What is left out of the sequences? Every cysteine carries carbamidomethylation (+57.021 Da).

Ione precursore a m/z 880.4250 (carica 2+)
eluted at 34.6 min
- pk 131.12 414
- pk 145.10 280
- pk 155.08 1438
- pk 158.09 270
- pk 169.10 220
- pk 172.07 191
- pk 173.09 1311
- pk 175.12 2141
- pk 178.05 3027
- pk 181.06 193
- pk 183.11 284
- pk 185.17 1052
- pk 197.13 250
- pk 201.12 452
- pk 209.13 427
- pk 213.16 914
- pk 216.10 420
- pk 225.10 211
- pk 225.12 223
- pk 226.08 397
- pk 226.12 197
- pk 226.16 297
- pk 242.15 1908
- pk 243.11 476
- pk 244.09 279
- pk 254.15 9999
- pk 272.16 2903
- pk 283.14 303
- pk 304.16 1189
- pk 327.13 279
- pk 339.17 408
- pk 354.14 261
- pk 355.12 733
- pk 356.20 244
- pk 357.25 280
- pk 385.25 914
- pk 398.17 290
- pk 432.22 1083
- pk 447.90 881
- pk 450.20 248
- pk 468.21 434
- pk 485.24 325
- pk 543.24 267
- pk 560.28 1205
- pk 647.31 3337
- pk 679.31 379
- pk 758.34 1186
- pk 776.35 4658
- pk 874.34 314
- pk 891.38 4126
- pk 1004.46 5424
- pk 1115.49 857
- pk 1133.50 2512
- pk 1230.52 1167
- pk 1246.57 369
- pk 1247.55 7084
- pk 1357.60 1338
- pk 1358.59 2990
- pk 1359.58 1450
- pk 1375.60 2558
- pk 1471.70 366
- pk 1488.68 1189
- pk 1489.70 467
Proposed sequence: ATVLQNQ(deam)LDESQQER 0.95
Monoisotopic mass: 1758.8384 Da | Error: -1.7 ppm | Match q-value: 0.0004 | From protein: Calcium-binding and coiled-coil domain-containing protein 1 (CALCOCO1, Q9P1Z2) | Location: 146-160 | Taxon: Homo sapiens | Measured neutral mass: 1758.835 Da
Peaks accounted for:
175.12 y1+
304.16 y2+
432.22 y3+
560.28 y4+
647.31 y5+
776.35 y6+
891.38 y7+
1004.46 y8+
1133.50 y9+
1247.55 y10+
1375.60 y11+
1488.68 y12+
173.09 b2+
272.16 b3+
385.25 b4+
158.09 y1-NH3+
758.34 y6-H2O+
874.34 y7-NH3+
1115.49 y9-H2O+
1230.52 y10-NH3+
1357.60 y11-H2O+
1358.59 y11-NH3+
679.31 y11-H2O++
155.08 b2-H2O+
254.15 b3-H2O+
145.10 a2+
357.25 a4+
183.11 internal-TV-H2O
185.17 internal-VL-CO
201.12 internal-TV
213.16 internal-VL
216.10 internal-SQ
242.15 internal-LQ
243.11 internal-QN
244.09 internal-NQ(deam)
356.20 internal-LQN
485.24 internal-LQNQ(deam)

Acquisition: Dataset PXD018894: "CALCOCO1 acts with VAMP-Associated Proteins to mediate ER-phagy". This sample is of Homo sapiens origin. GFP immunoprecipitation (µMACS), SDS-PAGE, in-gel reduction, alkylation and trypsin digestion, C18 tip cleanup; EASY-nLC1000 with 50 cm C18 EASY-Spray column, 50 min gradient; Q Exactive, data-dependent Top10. Experimental condition: strain: Flp-In T-REx HEK293; material: cell lysate; genotype: stable expression of EGFP-CALCOCO1; treatment: bait: EGFP-CALCOCO1; extract: GFP immunoprecipitate. Enzymatic digestion was performed using trypsin. The peptide ions were fragmented by HCD; the mass spectrometer was Q Exactive.